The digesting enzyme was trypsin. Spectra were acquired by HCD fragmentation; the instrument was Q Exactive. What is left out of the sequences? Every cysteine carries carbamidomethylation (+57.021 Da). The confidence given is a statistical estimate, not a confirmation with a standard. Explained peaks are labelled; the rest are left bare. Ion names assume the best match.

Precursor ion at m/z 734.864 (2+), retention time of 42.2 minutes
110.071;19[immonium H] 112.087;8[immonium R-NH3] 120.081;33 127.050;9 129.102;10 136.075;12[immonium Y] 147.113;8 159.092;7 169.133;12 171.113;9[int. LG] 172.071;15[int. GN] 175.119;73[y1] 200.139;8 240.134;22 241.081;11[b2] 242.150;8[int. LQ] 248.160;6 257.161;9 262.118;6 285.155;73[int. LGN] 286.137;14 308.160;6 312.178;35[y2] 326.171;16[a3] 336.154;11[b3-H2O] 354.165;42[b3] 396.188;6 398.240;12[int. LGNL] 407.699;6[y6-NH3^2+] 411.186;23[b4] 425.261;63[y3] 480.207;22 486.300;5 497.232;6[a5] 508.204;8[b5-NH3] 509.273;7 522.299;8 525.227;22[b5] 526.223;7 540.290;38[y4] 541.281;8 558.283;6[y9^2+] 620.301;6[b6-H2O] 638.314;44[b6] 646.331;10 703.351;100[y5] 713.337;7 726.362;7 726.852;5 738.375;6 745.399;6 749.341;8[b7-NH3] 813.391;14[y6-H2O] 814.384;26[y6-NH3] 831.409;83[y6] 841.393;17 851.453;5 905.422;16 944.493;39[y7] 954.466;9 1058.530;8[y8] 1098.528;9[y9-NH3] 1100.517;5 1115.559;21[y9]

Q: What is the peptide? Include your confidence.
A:
1) [-17.0265]-QELGNLQYDLHR - 99%

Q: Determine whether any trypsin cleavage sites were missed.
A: No site was missed.

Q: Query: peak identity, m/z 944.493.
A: The peak at m/z 944.493 is assigned to y7, which represents the last 7 residues (LQYDLHR), charge 1+.